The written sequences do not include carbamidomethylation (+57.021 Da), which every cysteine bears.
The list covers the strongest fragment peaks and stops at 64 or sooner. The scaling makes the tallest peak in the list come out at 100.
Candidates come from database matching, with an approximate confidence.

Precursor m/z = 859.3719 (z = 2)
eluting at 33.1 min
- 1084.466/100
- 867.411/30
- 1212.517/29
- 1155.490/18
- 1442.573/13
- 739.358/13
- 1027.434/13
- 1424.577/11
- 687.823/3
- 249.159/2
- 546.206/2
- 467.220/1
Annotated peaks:
  249.159 a2
  739.358 y5
  867.411 y7
  1027.434 y8
  1084.466 y9
  1155.490 y10
  1212.517 y11
  1424.577 y13-17
Call: LYDNGAGCGACYQIR
Confidence: 0.90
Close rivals: nothing close
Intensity explained: 92%
Backbone bonds with an ion: 6 of 14

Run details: Digested with trypsin. Mass spectrometer: Q Exactive.